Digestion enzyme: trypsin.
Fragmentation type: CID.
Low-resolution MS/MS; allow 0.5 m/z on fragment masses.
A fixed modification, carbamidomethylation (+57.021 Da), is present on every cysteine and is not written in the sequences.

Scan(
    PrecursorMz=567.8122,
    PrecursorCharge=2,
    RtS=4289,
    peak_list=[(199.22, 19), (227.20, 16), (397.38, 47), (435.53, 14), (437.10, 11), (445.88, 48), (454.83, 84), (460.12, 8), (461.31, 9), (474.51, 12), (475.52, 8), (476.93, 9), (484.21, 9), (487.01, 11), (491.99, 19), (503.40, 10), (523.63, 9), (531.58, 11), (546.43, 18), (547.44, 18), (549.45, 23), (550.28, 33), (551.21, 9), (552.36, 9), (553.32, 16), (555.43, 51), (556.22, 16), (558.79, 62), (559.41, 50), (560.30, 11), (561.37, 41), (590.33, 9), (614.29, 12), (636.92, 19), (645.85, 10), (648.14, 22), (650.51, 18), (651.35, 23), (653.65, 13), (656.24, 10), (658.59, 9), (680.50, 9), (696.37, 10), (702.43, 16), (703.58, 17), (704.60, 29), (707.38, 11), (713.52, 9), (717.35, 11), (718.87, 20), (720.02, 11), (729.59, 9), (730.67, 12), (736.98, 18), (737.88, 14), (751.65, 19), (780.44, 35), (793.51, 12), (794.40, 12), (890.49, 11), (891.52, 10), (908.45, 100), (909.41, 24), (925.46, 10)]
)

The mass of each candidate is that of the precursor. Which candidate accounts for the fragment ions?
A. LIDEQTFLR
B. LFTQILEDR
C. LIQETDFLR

LIQETDFLR, option C.

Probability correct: 0.99
What each peak is: 199.22 a2, 227.20 b2, 454.83 y7 2+, 484.21 b4, 550.28 y4, 551.21 y4 M+1, 558.79 p-H2O 2+, 651.35 y5, 780.44 y6, 908.45 y7, 909.41 y7 M+1